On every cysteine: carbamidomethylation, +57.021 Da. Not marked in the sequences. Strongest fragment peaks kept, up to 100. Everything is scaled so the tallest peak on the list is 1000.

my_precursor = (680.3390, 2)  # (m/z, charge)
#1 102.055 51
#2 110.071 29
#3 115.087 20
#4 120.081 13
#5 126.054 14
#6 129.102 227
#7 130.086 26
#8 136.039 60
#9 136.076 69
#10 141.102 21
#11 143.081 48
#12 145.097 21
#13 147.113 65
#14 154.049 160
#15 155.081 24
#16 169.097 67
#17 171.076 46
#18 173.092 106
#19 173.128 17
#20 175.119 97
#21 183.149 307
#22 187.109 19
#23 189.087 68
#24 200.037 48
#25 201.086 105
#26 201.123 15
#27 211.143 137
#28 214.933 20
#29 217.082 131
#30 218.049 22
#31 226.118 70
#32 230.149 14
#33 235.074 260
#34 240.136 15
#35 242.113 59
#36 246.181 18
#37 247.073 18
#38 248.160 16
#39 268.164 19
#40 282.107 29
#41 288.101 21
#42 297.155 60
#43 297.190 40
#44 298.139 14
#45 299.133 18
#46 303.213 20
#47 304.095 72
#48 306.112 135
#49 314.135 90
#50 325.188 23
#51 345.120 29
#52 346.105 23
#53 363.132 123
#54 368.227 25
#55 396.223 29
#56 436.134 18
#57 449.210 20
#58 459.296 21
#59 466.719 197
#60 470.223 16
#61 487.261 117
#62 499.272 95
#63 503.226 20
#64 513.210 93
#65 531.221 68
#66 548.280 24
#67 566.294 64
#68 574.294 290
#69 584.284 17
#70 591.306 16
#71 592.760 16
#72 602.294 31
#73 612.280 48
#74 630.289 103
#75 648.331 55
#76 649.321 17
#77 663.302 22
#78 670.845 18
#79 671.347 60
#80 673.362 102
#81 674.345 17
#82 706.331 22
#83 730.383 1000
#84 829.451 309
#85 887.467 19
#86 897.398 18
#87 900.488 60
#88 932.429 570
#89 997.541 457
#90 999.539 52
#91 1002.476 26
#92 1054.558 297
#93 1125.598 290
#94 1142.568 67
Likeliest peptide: SM[Oxidation]AGPAVGVSPQSR - 99%
PTMs: oxidation on M2
Calculated monoisotopic mass: 1358.6612 Da
Share of listed intensity explained: 56%
Bonds covered: 10 of 13
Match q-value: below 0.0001
Organism: Nasonia vitripennis
Precursor neutral mass: 1358.663 Da
Identified fragments:
| m/z | ion |
|---|---|
| 175.119 | y1 |
| 487.261 | y4 |
| 574.294 | y5 |
| 673.362 | y6 |
| 730.383 | y7 |
| 829.451 | y8 |
| 900.488 | y9 |
| 997.541 | y10 |
| 499.272 | y10^2 |
| 1054.558 | y11 |
| 1125.598 | y12 |
| 235.074 | b2 |
| 306.112 | b3 |
| 363.132 | b4 |
| 531.221 | b6 |
| 630.289 | b7 |
| 171.076 | b2-64 |
| 242.113 | b3-64 |
| 288.101 | b3-18 |
| 299.133 | b4-64 |
| 345.120 | b4-18 |
| 513.210 | b6-18 |
| 566.294 | b7-64 |
| 612.280 | b7-18 |
| 503.226 | a6 |
| 602.294 | a7 |
| 141.102 | internal PA-28 |
| 155.081 | internal GP |
| 169.097 | internal PA |
| 187.109 | internal VS |
| 226.118 | internal PQ |
| 268.164 | internal PAV |
| 297.155 | internal AGPA |
| 325.188 | internal GPAV |
Probable second peptide in the scan: SEPIPEDNSGSVK [z=2] - y1 147.113, b2 217.082, y2 246.181, b3 314.135, y6 591.306, y7 706.331, y9 932.429, y11 1142.568

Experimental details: Material from Nasonia vitripennis was analysed. Cleaved with trypsin. Run on Q Exactive HF.